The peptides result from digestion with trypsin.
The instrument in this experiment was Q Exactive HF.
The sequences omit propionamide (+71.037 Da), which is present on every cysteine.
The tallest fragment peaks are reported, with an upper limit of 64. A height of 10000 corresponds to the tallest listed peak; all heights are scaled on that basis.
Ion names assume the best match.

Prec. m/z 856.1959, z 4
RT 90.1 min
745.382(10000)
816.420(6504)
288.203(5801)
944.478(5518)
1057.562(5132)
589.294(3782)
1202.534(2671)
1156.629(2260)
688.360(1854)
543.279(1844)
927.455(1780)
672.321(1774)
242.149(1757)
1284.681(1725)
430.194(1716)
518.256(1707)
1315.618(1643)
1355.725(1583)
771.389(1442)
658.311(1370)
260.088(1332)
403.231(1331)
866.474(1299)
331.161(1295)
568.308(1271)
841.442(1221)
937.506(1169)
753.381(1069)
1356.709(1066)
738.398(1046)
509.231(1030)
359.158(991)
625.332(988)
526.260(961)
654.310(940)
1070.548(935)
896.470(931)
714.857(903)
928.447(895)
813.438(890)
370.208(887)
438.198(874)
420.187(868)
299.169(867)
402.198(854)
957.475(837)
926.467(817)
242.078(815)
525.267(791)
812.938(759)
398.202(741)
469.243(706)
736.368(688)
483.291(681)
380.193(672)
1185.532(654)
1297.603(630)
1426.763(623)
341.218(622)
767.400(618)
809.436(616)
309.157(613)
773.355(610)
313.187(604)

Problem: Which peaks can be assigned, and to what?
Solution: 288.203 [y2], 403.231 [y3], 518.256 [y4], 589.294 [y5], 688.360 [y6], 745.382 [y7], 816.420 [y8], 944.478 [y9], 1057.562 [y10], 1156.629 [y11], 1284.681 [y12], 1355.725 [y13], 1426.763 [y14], 812.938 [y16^2], 841.442 [y17^2], 260.088 [b3], 359.158 [b4], 430.194 [b5], 543.279 [b6], 672.321 [b7], 771.389 [b8], 1202.534 [b12], 1315.618 [b13], 926.467 [y9-18], 927.455 [y9-17], 896.470 [y18-18^2], 242.078 [b3-18], 525.267 [b6-18], 654.310 [b7-18], 753.381 [b8-18], 1297.603 [b13-18], 331.161 [a4], 402.198 [a5], 242.149 [internal-LQ], 299.169 [internal-NAL], 313.187 [internal-ALQ], 341.218 [internal-QVL], 370.208 [internal-ALQG], 469.243 [internal-PTAAQ], 568.308 [internal-PTAAQV], 813.438 [y16^2+i]

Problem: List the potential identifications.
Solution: {"GSDVALEVMDNALLALQGPTAAQVLQAGVADDLR": 0.99}

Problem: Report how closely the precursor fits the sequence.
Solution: The error is -0.4 ppm relative to the theoretical m/z of 856.1962.

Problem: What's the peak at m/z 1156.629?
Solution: For m/z 1156.629, the assignment is y11: the last 11 residues (VLQAGVADDLR), charge 1+.

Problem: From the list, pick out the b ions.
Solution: b3, b4, b5, b6, b7, b8, b12 and b13.

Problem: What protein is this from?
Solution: Aminomethyltransferase, mitochondrial (AMT, P25285), residues 161 to 194.